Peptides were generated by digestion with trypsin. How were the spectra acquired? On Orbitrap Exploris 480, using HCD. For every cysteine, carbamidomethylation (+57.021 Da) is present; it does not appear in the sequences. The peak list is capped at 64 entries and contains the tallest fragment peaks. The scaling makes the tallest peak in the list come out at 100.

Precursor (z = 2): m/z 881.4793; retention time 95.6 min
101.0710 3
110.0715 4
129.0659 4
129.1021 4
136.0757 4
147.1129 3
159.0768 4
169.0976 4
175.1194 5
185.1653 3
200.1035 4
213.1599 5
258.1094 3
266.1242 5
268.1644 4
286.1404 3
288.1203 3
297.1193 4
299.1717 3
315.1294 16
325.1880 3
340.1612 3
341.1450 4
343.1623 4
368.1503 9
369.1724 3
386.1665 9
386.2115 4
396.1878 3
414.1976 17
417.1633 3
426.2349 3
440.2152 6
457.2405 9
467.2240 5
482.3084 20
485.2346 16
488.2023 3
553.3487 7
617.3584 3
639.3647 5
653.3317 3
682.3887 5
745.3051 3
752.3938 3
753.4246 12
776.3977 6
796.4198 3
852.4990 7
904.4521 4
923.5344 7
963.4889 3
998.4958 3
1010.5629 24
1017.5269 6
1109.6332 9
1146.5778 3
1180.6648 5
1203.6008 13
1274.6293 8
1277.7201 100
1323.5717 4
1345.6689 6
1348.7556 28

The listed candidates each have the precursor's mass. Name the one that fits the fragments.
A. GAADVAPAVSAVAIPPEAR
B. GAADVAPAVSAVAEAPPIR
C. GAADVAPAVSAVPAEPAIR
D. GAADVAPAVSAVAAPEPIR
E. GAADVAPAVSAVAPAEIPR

Chosen: B (GAADVAPAVSAVAEAPPIR).

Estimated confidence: 0.99
Ion assignments: y1 +R (175.1194), y4 +PPI (482.3084), y5 +A (553.3487), y6 +E (682.3887), y7 +A (753.4246), y8 +V (852.4990), y9 +A (923.5344), y10 +S (1010.5629), y11 +V (1109.6332), y12 +A (1180.6648), y13 +P (1277.7201), y13^2+ (639.3647), y14 +A (1348.7556), b2 +GA (129.0659), b3 +A (200.1035), b4 +D (315.1294), b5 +V (414.1976), b6 +A (485.2346), b8 +PA (653.3317), b9 +V (752.3938), b4-H2O (297.1193), b5-H2O (396.1878), b6-H2O (467.2240), a2 (101.0710), a6 (457.2405), int. AP (169.0976), int. AAD (258.1094), int. VAP (268.1644), int. ADV (286.1404), int. PAVSA (426.2349)
Further peaks fit a co-eluting peptide: SAEEAAGEIQSAWDGIK (2+, m/z 881.43): y1 (147.1129), b2 (159.0768), b3 (288.1203), b4 (417.1633), b5 (488.2023), b8 (745.3051), y7 (776.3977), y8 (904.4521), y10 (1146.5778), y11 (1203.6008), y13 (1345.6689)